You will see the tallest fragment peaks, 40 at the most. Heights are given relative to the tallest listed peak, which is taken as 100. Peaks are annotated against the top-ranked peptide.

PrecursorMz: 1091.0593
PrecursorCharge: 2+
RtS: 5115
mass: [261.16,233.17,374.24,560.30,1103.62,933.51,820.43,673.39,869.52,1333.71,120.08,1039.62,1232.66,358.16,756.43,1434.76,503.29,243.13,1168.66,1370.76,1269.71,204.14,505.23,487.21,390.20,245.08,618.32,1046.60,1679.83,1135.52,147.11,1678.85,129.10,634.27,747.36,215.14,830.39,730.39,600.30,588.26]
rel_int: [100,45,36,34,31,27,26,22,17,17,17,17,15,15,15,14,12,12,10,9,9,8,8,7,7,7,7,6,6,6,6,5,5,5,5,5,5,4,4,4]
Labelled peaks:
Imm-F 120.08
y1-H2O 129.10
y1 147.11
y2 204.14
int LE-CO 215.14
a2 233.17
int LE 243.13
int ED 245.08
b2 261.16
int LED 358.16
b3 374.24
int FLE 390.20
int LEDE 487.21
b4 503.29
int FLED 505.23
y6 560.30
b5-H2O 600.30
b5 618.32
y7 673.39
b6 747.36
y8-CH4SO 756.43
y8 820.43
b7-H2O 830.39
y9-CH4SO 869.52
y9 933.51
y11-CH4SO 1039.62
y10 1046.60
y11 1103.62
b10 1135.52
y12-CH4SO 1168.66
y12 1232.66
y13-CH4SO 1269.71
y13 1333.71
y14-CH4SO 1370.76
y14 1434.76
Leading candidate: LFLEDETTEGIIM(+15.99)LGEIGGK, 98%
PTMs: oxidation on M13; Monoisotopic mass: 2180.0923 Da; Intensity explained: 96%; Protein match: Succinate--CoA ligase [ADP-forming] subunit alpha, mitochondrial (LSC1, P53598); Position in protein: 224-243; Neutral mass: 2180.104 Da

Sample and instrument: The biological material was derived from Saccharomyces cerevisiae. Sample details: material: mitochondria; genotype: wild type; method: Orbitrap Exploris 480, DDA positive mode. The proteins were cleaved with trypsin. Fragmentation by HCD.